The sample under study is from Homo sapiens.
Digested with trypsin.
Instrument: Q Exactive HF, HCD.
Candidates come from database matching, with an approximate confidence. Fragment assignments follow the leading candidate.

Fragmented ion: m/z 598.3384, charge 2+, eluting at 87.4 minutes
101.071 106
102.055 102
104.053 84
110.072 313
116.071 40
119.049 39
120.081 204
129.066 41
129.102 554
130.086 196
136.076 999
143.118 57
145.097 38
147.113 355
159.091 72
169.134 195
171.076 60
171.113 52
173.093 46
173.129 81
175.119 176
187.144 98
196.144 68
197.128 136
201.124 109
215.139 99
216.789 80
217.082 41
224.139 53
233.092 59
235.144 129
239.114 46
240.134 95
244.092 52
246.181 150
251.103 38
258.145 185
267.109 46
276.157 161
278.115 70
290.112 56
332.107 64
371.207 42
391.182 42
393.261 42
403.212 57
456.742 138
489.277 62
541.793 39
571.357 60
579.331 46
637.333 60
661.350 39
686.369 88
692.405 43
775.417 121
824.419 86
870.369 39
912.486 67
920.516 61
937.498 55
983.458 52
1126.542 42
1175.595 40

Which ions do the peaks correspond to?
147.113: y1
276.157: y2
391.182: y3
775.417: y7
912.486: y8
456.742: y8^2
541.793: y10^2
171.113: b2
579.331: b6
692.405: b7
920.516: b9
129.102: y1-H2O
130.086: y1-NH3
258.145: y2-H2O
143.118: a2
102.055: E immonium
110.072: H immonium

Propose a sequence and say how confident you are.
{"LGIHSALLDEK": "99%"}

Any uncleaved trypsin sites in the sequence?
No missed sites.

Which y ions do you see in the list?
y1, y2, y3, y7, y8 and y10.

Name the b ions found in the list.
b2, b6, b7 and b9.